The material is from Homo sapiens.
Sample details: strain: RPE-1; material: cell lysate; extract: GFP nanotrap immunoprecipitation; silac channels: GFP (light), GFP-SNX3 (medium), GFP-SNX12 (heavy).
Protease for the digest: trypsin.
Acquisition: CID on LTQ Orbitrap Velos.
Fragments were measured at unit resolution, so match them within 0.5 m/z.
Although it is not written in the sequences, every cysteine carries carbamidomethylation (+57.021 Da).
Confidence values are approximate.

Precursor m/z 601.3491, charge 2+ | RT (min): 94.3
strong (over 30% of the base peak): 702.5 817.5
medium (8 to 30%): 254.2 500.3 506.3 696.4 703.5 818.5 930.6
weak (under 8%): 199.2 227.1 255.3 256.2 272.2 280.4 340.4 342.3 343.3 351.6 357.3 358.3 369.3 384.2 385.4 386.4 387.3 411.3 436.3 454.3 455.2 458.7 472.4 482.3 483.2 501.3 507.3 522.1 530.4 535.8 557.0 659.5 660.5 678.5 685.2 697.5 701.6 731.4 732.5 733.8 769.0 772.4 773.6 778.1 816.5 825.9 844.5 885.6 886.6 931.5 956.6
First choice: ASLLDPVPEVR[Label:13C(6)]
Confidence in the match: 99%
Monoisotopic mass: 1200.6810 Da
Precursor error: +2.2 ppm
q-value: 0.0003
Ion assignments:
b3-H2O: 254.2
b3: 272.2
a4: 357.3
b4: 385.4
b4 isotope: 386.4
a5: 472.4
b5-H2O: 482.3
b5-H2O isotope: 483.2
b5: 500.3
b5 isotope: 501.3
y4: 506.3
y4 isotope: 507.3
b7: 696.4
b7 isotope: 697.5
y6: 702.5
y6 isotope: 703.5
y7: 817.5
y7 isotope: 818.5
y8: 930.6
y8 isotope: 931.5